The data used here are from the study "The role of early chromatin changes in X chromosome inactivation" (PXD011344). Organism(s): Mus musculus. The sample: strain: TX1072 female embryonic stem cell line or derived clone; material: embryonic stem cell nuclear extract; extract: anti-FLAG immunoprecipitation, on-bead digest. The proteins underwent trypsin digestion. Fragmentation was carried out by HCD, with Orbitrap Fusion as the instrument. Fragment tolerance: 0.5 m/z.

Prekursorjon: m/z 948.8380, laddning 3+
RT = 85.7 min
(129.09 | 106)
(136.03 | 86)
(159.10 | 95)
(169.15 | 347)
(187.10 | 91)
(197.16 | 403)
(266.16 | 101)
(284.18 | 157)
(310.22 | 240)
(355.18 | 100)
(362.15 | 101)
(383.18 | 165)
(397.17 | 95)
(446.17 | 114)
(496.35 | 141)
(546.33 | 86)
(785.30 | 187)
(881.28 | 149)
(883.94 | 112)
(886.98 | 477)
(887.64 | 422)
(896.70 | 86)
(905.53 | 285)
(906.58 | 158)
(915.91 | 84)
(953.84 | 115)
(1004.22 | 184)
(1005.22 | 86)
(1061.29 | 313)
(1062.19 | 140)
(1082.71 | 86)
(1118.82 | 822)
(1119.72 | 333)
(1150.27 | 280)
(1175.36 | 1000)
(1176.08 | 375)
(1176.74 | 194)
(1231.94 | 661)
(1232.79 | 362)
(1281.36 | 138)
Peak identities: y(3) +SQK = 362.15; y(5) +AL = 546.33; y(8) +PYV = 905.53; y(15)++ = 896.70; y(16)++ +N = 953.84; y(17)++ +T = 1004.22; y(18)++ +N = 1061.29; y(19)++ +D = 1118.82; y(20)++ +I = 1175.36; y(21)++ +I = 1231.94; y(22)++ +V = 1281.36; y(23)+++ +P = 886.98; y(24)+++ +S = 915.91; b(2) +VS = 187.10; b(3) +P = 284.18; b(4) +V = 383.18; b(5) +I = 496.35; b(20)++ = 1150.27; y(1)-H2O = 129.09; b(2)-H2O = 169.15; b(3)-H2O = 266.16; b(21)-H2O++ = 1176.74; a(4) = 355.18; y(15)-H2O++ or y(8)-H2O = 887.64; Imm-Y = 136.03; Imm-W = 159.10
Best hit: VSPVIIDNTNLQAWEMKPYVALSQK
Posterior probability: 99%
Competing matches: none
Matched intensity: 70%; Bond coverage: 13 of 24; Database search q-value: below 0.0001; Protein: NEDD4-binding protein 2-like 2 (N4bp2, F8VQG7); Location: 431-455; Neutral mass: 2843.492 Da; Order taken from the database: L11-K17, P18-V20, A21-L22, S23-K25